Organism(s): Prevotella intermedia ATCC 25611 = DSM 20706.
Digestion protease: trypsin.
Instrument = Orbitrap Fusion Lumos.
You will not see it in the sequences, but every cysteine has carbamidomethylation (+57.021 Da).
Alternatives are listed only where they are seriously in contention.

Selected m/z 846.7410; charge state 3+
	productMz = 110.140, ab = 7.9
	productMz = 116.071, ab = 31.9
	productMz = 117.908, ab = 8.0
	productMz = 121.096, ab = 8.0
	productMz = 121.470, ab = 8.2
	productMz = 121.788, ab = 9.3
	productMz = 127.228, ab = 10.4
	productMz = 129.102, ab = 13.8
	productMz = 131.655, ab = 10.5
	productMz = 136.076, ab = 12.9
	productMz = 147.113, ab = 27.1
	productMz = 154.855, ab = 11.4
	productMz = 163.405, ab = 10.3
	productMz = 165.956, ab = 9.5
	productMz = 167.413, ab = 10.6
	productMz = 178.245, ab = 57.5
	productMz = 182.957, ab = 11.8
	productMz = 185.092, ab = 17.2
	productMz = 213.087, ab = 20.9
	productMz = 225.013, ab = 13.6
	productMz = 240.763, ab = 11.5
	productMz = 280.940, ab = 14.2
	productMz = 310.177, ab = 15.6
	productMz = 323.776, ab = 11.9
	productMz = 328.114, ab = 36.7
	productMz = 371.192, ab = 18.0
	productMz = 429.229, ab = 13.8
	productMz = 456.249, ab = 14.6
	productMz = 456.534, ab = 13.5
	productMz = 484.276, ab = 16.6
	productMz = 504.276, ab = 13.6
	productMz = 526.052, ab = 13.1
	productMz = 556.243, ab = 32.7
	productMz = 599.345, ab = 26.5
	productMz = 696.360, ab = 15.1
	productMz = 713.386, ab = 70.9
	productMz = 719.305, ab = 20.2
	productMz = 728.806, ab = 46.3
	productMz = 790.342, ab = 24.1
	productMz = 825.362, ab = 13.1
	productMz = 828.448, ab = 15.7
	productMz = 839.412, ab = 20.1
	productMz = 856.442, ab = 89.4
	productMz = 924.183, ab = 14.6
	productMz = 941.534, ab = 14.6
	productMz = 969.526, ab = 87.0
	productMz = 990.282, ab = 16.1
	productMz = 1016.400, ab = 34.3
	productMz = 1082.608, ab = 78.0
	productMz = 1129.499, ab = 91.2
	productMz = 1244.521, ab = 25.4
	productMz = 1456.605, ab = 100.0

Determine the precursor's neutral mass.
Computed: 2537.201 Da. Method: (m/z − 1.00728) × 3.

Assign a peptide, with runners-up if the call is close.
  KEDLLNE[Methyl]IIPDDPNQAYDMYK, 90%

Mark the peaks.
y1-18 (129.102) | Y immonium (136.076) | y1 (147.113) | internal PD-28 (185.092) | internal PD (213.087) | y2 (310.177) | internal PDD (328.114) | internal LNE[Methyl] (371.192) | internal DLLN (456.249) | internal LLNE[Methyl] (484.276) | y4 (556.243) | b5 (599.345) | b6-17 (696.360) | b6 (713.386) | y5 (719.305) | y12(2+) (728.806) | y6 (790.342) | a7 (828.448) | b7-17 (839.412) | b7 (856.442) | a8 (941.534) | b8 (969.526) | b9 (1082.608) | y9 (1129.499) | y10 (1244.521) | y12 (1456.605)

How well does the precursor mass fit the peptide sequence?
Calculated m/z: 846.7405; error: +0.6 ppm.

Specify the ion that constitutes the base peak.
m/z 1456.605 is assigned as y12, that is, the last 12 residues (PDDPNQAYDMYK), charge 1+.